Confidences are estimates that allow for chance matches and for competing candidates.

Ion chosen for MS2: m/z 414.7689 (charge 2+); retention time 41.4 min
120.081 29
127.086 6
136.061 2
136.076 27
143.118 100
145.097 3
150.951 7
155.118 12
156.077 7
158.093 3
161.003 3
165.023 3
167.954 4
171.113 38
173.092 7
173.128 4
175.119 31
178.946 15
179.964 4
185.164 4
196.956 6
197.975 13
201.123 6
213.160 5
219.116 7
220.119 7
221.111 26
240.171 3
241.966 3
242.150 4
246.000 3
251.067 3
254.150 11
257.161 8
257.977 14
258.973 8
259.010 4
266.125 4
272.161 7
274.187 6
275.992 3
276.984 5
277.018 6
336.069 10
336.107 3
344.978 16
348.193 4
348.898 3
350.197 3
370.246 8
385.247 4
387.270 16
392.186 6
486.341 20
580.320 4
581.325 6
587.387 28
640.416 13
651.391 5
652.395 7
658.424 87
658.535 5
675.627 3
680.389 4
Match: AVATVLVR (99%)
PTMs: none | Explained intensity: 57% | Bonds covered: 6 of 7 | From protein: protein-tyrosine-phosphatase (PTSG_11235, F2USU1) | Taxon: Salpingoeca rosetta | Observed mass: 827.523 Da | Order not shown by the fragments: A1-V2
Fragment annotation: 143.12 (a2) | 658.42 (y6) | 171.11 (b2) | 175.12 (y1) | 587.39 (y5) | 486.34 (y4) | 387.27 (y3) | 640.42 (y6-H2O) | 254.15 (internal VAT-H2O) | 257.16 (y2-NH3) | 370.25 (y3-NH3) | 272.16 (internal VAT) | 173.09 (internal AT) | 274.19 (y2) | 201.12 (internal TV) | 213.16 (internal VL) | 242.15 (b3) | 185.16 (internal VL-CO) | 385.25 (internal ATVL) | 173.13 (internal TV-CO) | 158.09 (y1-NH3) | 145.10 (internal AT-CO)

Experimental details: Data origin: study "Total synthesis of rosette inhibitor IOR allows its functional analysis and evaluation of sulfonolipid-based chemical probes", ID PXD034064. Protease: trypsin.